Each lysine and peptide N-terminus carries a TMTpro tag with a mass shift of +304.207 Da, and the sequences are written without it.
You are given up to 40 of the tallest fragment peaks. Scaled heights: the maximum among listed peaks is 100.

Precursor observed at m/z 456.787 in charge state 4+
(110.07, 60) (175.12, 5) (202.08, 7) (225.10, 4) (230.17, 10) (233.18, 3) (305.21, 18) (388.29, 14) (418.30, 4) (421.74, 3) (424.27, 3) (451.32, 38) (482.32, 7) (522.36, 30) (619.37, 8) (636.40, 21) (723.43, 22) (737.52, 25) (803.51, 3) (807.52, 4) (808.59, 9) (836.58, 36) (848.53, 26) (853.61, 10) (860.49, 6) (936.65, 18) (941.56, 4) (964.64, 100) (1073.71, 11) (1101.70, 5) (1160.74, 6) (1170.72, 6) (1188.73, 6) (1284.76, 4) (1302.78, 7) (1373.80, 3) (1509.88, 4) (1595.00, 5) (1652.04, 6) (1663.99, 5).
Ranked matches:
- KVQHSNAK, probability 99%
Elemental formula: C62[13C]21H141N17[15N]6O21; Monoisotopic mass: 1823.1199 Da; Matched intensity: 79%; Bonds covered: 7 of 7; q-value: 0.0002; Precursor neutral mass: 1823.119 Da; Order taken from the database: none
Identified fragments:
(110.07, 60) [imm. H] (175.12, 5) [unknown] (202.08, 7) [SN internal] (225.10, 4) [HS internal] (230.17, 10) [unknown] (233.18, 3) [unknown] (305.21, 18) [intact tag] (388.29, 14) [unknown] (418.30, 4) [unknown] (421.74, 3) [y5-H2O++] (424.27, 3) [unknown] (451.32, 38) [y1+] (482.32, 7) [unknown] (522.36, 30) [y2+] (619.37, 8) [y3-NH3+] (636.40, 21) [y3+] (723.43, 22) [y4+] (737.52, 25) [b1+] (803.51, 3) [unknown] (807.52, 4) [unknown] (808.59, 9) [a2+] (836.58, 36) [b2+] (848.53, 26) [unknown] (853.61, 10) [unknown] (860.49, 6) [y5+] (936.65, 18) [a3+] (941.56, 4) [unknown] (964.64, 100) [b3+] (1073.71, 11) [a4+] (1101.70, 5) [b4+] (1160.74, 6) [a5+] (1170.72, 6) [b5-H2O+] (1188.73, 6) [b5+] (1284.76, 4) [b6-H2O+] (1302.78, 7) [b6+] (1373.80, 3) [unknown] (1509.88, 4) [unknown] (1595.00, 5) [unknown] (1652.04, 6) [unknown] (1663.99, 5) [unknown].

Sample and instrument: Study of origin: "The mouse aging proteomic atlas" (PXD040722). Sample origin: Mus musculus. The sample: strain: C57BL/6J; genotype: wild type; mixed in run: ages 6, 15, 24 and 30 months. Peptides were produced with trypsin as the protease. Spectra from Orbitrap Fusion Lumos.